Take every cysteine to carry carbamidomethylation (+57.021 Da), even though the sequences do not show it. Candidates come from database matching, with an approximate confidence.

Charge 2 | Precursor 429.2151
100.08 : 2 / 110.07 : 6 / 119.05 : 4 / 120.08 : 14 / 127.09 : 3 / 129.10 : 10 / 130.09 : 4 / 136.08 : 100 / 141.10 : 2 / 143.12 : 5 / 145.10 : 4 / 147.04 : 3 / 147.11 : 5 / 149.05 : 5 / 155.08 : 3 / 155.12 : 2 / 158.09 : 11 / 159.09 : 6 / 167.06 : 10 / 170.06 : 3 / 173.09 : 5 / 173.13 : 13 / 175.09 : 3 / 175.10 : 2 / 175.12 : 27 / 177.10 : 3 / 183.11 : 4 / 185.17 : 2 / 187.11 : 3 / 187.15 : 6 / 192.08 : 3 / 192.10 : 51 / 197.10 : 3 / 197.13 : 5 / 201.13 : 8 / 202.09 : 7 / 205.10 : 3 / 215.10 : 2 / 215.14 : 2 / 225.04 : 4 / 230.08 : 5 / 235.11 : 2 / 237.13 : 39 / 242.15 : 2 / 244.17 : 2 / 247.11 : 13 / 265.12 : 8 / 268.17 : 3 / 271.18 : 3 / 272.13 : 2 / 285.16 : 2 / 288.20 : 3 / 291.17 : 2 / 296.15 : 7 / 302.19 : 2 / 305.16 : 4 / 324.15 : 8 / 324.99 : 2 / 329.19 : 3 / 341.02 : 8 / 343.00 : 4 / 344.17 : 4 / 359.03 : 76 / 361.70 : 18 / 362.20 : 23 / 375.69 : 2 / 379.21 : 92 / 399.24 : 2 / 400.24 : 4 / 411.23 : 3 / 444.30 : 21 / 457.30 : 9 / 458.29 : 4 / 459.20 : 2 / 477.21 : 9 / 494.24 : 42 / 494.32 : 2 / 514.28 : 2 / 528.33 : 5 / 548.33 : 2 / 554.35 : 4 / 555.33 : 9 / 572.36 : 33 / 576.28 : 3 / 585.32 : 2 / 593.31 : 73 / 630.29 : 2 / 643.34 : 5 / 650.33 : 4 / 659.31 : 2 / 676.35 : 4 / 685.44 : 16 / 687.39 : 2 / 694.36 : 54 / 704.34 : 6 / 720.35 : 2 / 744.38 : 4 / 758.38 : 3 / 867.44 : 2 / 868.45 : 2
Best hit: YTVDGFR
How sure: 0.99
PTMs: none
Precursor mass error: +9.0 ppm
Protein: Methionine--tRNA ligase, mitochondrial (MARS2, Q96GW9)
Observed mass: 856.416 Da
Residues the ladder does not order: G5-F6
Peak annotations:
- imm(F), 120.08
- imm(Y), 136.08
- y1-NH3, 158.09
- internal TV-CO, 173.13
- y1, 175.12
- internal GF-CO, 177.10
- internal TV-H2O, 183.11
- internal VD-CO, 187.11
- internal TV, 201.13
- internal GF, 205.10
- internal VD, 215.10
- a2, 237.13
- b2-H2O, 247.11
- b2, 265.12
- internal VDG, 272.13
- y2-NH3, 305.16
- y3, 379.21
- y4-NH3, 477.21
- y4, 494.24
- y5-NH3, 576.28
- y5, 593.31
- y6-H2O, 676.35
- y6, 694.36

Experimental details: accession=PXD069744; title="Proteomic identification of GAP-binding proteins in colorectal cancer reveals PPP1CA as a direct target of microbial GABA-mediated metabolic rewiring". The sample originates from Homo sapiens. Digestion: trypsin. MS/MS on Orbitrap Fusion Lumos, fragmentation by HCD.